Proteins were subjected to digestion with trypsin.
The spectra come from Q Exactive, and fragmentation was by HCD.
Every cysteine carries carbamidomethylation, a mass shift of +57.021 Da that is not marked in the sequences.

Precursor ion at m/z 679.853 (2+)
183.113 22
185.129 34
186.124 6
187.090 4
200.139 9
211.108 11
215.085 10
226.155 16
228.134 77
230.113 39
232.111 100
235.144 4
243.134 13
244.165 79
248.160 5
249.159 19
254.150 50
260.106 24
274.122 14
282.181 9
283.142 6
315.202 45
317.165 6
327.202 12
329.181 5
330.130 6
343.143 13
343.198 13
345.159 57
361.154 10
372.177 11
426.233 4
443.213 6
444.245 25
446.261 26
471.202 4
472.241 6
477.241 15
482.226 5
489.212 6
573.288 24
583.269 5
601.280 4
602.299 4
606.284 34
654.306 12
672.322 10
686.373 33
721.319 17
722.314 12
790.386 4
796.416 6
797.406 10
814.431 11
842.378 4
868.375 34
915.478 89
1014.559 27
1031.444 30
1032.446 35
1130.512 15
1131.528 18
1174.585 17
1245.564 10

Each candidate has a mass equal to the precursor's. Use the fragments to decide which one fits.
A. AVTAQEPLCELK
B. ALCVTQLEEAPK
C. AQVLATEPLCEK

Option B. Matches among the b and y ions: 1 for A, 9 for B and 0 for C.

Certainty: 0.99
What each peak is: y2+ +PK = 244.165 | y3+ +A = 315.202 | y4+ +E = 444.245 | y5+ +E = 573.288 | y6+ +L = 686.373 | y7+ +Q = 814.431 | y10+ +CVT = 1174.585 | b2+ +AL = 185.129 | b3+ +C = 345.159 | y2-H2O+ = 226.155 | y4-H2O+ = 426.233 | y7-H2O+ = 796.416 | y7-NH3+ = 797.406 | a3+ = 317.165 | VTQ internal = 329.181 | EEA internal = 330.130 | CVT-H2O internal = 343.143 | TQL internal = 343.198 | CVT internal = 361.154 | LEE internal = 372.177 | LEEA internal = 443.213 | TQLE internal = 472.241 | CVTQ internal = 489.212
Another precursor seems to contribute: INVYFDESTGGR/2 at m/z 679.32, with b2+ = 228.134 | b3+ = 327.202 | y5+ = 477.241 | y6+ = 606.284 | y8+ = 868.375 | y9+ = 1031.444 | y10+ = 1130.512